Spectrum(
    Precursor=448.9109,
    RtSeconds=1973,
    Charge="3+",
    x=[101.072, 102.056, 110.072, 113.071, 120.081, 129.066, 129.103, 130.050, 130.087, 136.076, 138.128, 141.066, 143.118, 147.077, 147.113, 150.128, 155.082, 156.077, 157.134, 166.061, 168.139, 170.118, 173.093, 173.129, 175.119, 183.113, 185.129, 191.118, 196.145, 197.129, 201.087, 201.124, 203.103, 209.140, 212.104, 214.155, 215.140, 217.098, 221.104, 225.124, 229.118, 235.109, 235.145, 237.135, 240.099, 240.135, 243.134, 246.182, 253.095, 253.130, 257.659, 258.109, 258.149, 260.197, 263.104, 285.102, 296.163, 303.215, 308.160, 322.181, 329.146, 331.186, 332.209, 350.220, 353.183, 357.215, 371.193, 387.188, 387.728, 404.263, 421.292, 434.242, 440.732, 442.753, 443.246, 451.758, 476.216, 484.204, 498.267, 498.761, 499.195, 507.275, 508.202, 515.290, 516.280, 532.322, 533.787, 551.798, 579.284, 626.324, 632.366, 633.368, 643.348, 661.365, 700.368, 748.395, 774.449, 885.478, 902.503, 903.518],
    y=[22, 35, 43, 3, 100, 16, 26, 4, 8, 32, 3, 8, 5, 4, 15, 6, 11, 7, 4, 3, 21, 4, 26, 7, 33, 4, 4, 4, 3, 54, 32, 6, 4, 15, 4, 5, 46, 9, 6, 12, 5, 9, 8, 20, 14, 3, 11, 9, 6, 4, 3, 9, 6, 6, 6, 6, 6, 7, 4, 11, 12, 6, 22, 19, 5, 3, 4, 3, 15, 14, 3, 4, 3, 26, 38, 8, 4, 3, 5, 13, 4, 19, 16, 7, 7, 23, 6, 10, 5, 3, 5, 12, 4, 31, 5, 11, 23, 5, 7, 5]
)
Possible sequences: {"ELAEQLEQTKR": "99%"}
Modifications: none
Monoisotopic mass: 1343.7045 Da
Matched intensity: 37%
Protein: Myosin-9 (MYH9, P35579)
Taxon: Homo sapiens
Neutral mass: 1343.711 Da
Termini: one end was not made by the enzyme
Order not fixed by the main ion series: E1-L2
Peak identities: y1 = 175.119; y2 = 303.215; y3 = 404.263; y4 = 532.322; y5 = 661.365; y5++ = 331.186; y6 = 774.449; y6++ = 387.728; y7 = 902.503; y7++ = 451.758; y8++ = 516.280; y9++ = 551.798; b2 = 243.134; y4-NH3 = 515.290; y4-H2O++ = 257.659; y4-NH3++ = 258.149; y5-H2O = 643.348; y5-H2O++ = 322.181; y7-NH3 = 885.478; y7-H2O++ = 442.753; y7-NH3++ = 443.246; y8-H2O++ = 507.275; b2-H2O = 225.124; b3-H2O = 296.163; a1 = 102.056; a2 = 215.140; AEQ internal = 329.146; EQL-H2O internal = 353.183; EQL internal = 371.193; imm Q = 101.072

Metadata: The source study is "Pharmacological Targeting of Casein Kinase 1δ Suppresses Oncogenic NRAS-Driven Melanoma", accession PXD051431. The origin of the sample is Homo sapiens. Conditions of this sample: strain: SK-MEL-103; material: cells; treatment: bait: FLAG-S-NRAS Q61R; extract: tandem affinity purification (anti-FLAG then S-protein). Cleaved with trypsin. The peptide ions were fragmented by HCD; the mass spectrometer was Q Exactive.